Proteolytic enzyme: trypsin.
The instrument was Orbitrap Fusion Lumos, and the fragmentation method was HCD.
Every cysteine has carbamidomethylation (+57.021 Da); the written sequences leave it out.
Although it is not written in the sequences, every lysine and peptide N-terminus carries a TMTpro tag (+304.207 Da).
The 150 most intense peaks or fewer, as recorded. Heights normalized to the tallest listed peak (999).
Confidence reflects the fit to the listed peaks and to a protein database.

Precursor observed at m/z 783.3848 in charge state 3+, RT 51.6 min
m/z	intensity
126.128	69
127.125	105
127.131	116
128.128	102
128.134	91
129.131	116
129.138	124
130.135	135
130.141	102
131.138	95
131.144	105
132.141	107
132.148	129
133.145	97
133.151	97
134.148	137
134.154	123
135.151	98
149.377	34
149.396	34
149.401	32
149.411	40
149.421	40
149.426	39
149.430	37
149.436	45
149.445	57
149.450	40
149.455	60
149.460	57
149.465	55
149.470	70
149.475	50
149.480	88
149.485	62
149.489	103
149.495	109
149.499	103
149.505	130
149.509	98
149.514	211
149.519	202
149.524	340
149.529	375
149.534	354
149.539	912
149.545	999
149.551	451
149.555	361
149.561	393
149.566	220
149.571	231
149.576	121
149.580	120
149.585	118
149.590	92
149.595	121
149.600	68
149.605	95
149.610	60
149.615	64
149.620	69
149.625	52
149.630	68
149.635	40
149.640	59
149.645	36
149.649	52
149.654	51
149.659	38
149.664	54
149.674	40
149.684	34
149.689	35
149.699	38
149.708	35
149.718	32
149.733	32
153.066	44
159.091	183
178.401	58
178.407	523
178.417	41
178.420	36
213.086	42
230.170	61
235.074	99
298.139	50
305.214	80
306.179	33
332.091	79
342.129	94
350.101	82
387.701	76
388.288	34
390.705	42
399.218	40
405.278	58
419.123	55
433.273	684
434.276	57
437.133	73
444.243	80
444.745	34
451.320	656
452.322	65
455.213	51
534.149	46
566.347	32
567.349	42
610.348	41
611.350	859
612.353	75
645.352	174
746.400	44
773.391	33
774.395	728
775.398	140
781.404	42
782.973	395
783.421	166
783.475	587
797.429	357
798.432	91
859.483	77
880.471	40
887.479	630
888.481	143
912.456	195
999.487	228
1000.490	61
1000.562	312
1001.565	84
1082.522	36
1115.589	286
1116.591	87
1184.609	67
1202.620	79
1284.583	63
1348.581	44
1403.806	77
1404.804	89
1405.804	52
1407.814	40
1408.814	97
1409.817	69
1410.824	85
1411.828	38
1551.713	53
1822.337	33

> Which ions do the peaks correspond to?
y1 451.320, y2 611.350, y2^2+ 306.179, y3 797.429, y3^2+ 399.218, y4 912.456, y5 999.487, y8 1348.581, b1 433.273, b3 645.352, b4 774.395, b5 887.479, b6 1000.562, b7 1115.589, b8 1202.620, b11 1551.713, y3-NH3^2+ 390.705, y6-CH4SO 1082.522, y8-CH4SO 1284.583, b8-H2O 1184.609, a1 405.278, a4 746.400, a5 859.483, DSM(ox)-H2O internal 332.091, PDE internal 342.129, DSM(ox) internal 350.101, DSM(ox)S internal 437.133, PDEL internal 455.213, imm W 159.091, cleaved tag 305.214, reporter 126.128, reporter 127.125, reporter 127.131, reporter 128.128, reporter 128.134, reporter 129.131, reporter 129.138, reporter 130.135, reporter 130.141, reporter 131.138, reporter 131.144, reporter 132.141, reporter 132.148, reporter 133.145, reporter 133.151, reporter 134.148, reporter 134.154, reporter 135.151, b1 isotope 434.276, y1 isotope 452.322, y2 isotope 612.353, b4 isotope 775.398, y3 isotope 798.432, b5 isotope 888.481, y5 isotope 1000.490, b6 isotope 1001.565, b7 isotope 1116.591

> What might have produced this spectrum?
QPDELLDSM(ox)SDWCK, probability 99%

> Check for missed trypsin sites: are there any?
Missed sites: 0.

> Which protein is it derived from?
Oligoribonuclease, mitochondrial (REXO2, Q9Y3B8), residues 85 to 98.

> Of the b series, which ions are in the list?
b1, b3, b4, b5, b6, b7, b8 and b11.